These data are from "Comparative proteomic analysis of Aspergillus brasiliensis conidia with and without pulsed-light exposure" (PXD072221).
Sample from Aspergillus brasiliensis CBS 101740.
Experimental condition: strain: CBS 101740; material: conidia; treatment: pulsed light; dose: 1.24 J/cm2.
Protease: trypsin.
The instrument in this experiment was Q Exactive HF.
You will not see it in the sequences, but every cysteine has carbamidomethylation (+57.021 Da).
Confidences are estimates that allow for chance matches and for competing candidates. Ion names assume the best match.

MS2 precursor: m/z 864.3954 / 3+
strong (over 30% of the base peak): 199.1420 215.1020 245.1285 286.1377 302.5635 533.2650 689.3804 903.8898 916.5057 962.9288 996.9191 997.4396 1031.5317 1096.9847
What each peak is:
* 215.1020 = b2
* 286.1377 = b3
* 533.2650 = y5
* 903.8898 = y17++
* 916.5057 = y9
* 996.9191 = y18++
* 997.4396 = b9-H2O
* 1031.5317 = y10
* 1096.9847 = y20++
Sequence: VDALAEWDDDATEEDKAALGTEAR
Reliability: probable, 90%
Lower-ranked matches: none found
Monoisotopic mass: 2590.1671 Da
Precursor error: -1.0 ppm
Cleavages seen: 8 of 23
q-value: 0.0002
From protein: Nucleolar protein 58 (ASPBRDRAFT_116204, A0A1L9UW21)
Protein positions: 375-398
Protein's organism: Aspergillus brasiliensis
Neutral mass: 2590.164 Da
Order taken from the database: V1-D2, A5-E6, D8-E14, K16-L19, G20-R24